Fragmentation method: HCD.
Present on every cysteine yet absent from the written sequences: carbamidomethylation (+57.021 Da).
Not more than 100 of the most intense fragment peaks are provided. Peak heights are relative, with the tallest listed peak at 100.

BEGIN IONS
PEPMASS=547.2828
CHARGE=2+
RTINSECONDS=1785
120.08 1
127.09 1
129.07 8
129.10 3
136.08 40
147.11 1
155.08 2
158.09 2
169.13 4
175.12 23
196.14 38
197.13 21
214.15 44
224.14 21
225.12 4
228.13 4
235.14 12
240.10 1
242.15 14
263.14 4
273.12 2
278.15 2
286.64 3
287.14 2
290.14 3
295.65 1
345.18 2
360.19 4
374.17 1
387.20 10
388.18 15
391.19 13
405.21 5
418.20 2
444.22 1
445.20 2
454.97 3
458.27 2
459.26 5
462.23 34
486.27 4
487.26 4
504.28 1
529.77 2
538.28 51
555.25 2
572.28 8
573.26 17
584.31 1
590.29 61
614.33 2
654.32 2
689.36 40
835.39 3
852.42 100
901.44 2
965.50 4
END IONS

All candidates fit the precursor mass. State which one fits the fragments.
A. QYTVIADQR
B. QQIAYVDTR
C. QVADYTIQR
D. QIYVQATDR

QIYVQATDR (D). Matched ions (b and y): 3 for A, 3 for B, 3 for C and 13 for D.

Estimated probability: 0.99
Annotated peaks: 136.08 Imm-Y, 158.09 y1-NH3, 175.12 y1, 214.15 a2, 224.14 b2-H2O, 225.12 b2-NH3, 228.13 internal VQ, 235.14 internal YV-CO, 242.15 b2, 263.14 internal YV, 273.12 y2-NH3, 286.64 y5-H2O 2+, 290.14 y2, 295.65 y5 2+, 345.18 y6 2+, 374.17 y3-NH3, 387.20 b3-H2O, 388.18 b3-NH3, 391.19 y3, 405.21 b3, 418.20 y7-NH3 2+, 444.22 y4-H2O, 445.20 y4-NH3, 462.23 y4, 486.27 b4-H2O, 487.26 b4-NH3, 504.28 b4, 538.28 parent-H2O 2+, 572.28 y5-H2O, 573.26 y5-NH3, 590.29 y5, 614.33 b5-H2O, 689.36 y6, 835.39 y7-NH3, 852.42 y7, 901.44 b8-H2O, 965.50 y8